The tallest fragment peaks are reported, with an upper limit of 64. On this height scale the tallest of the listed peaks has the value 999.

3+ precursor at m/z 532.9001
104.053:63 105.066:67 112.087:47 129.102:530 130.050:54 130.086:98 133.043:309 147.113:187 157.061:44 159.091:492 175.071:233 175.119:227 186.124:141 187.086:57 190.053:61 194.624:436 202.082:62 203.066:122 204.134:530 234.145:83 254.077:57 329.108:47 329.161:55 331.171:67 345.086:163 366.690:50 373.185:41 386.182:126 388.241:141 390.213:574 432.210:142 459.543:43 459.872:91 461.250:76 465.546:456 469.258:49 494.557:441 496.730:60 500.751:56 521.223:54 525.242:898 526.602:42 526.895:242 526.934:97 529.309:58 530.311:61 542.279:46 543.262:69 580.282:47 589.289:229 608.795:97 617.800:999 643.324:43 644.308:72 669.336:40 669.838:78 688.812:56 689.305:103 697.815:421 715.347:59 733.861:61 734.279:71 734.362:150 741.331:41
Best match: DSC[+57.0215]GKGEMATGN[+0.9840]GRR (confidence 0.99)
Modified residues: carbamidomethylation on C3 and deamidation on N12; Formula: C59H101N23O25S2; Theoretical neutral mass: 1595.6780 Da; Intensity explained: 61%; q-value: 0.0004; Taxon: Homo sapiens; Neutral mass: 1595.678 Da
Fragment assignments: 617.800 [y12^2+], 525.242 [y10^2+], 465.546 [y13^3+], 494.557 [y14^3+], 194.624 [y3^2+], 697.815 [y13^2+], 133.043 [immonium C(cam)], 526.895 [parent-H2O^3+], 175.071 [a2], 589.289 [y11^2+], 175.119 [y1], 345.086 [b3-H2O], 432.210 [y8^2+], 388.241 [y3], 186.124 [internal GK], 203.066 [b2], 689.305 [y13-NH3^2+], 608.795 [y12-H2O^2+], 644.308 [y6-NH3], 734.279 [b7], 543.262 [y5-NH3], 331.171 [y6^2+], 104.053 [immonium M], 496.730 [y9^2+], 715.347 [y7-NH3], 688.812 [y13-H2O^2+], 366.690 [y7^2+], 112.087 [immonium R-NH3], 580.282 [y11-H2O^2+], 643.324 [y6-H2O], 741.331 [y14^2+]

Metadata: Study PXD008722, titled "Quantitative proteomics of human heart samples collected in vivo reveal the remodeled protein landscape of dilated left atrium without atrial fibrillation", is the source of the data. The origin of the sample is Homo sapiens. The protease here was trypsin. Fragmentation by HCD; spectra measured on Q Exactive.